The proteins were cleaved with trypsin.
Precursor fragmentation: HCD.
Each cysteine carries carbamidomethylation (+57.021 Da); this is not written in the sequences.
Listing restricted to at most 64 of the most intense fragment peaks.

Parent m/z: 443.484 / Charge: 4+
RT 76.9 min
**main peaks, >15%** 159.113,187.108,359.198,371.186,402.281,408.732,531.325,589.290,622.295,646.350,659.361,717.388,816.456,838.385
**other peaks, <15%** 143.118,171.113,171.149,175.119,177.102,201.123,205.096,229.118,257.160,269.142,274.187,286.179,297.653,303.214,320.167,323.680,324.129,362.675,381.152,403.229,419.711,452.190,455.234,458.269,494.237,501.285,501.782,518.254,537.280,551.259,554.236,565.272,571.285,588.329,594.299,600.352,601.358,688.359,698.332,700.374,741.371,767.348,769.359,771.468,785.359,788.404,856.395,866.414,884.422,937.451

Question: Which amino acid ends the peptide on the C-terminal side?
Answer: Lysine, K.

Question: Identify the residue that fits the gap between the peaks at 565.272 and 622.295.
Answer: The separation is 57.023, consistent with glycine (G) at residue mass 57.021.

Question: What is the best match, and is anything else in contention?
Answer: AGEHGLGFSVVADEVRK (firm, 99%)

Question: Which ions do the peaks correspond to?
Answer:
m/z 143.118: int. GL-CO
m/z 159.113: int. SV-CO
m/z 171.113: int. GL
m/z 177.102: int. GF-CO
m/z 187.108: int. SV
m/z 201.123: int. EV-CO
m/z 205.096: int. GF
m/z 229.118: int. EV
m/z 257.160: y4-H2O++
m/z 303.214: y2
m/z 323.680: y5++
m/z 324.129: int. GEH
m/z 359.198: y6++
m/z 381.152: int. GEHG
m/z 402.281: y3
m/z 408.732: y7++
m/z 452.190: b5
m/z 458.269: y8++
m/z 501.782: y9++
m/z 531.325: y4
m/z 537.280: a6
m/z 565.272: b6
m/z 594.299: a7
m/z 622.295: b7
m/z 646.350: y5
m/z 717.388: y6
m/z 741.371: a8
m/z 769.359: b8
m/z 816.456: y7
m/z 838.385: b9-H2O
m/z 856.395: b9
m/z 937.451: b10-H2O

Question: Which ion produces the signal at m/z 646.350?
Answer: Assignment for m/z 646.350: y5, i.e. the last 5 residues (DEVRK), charge 1+.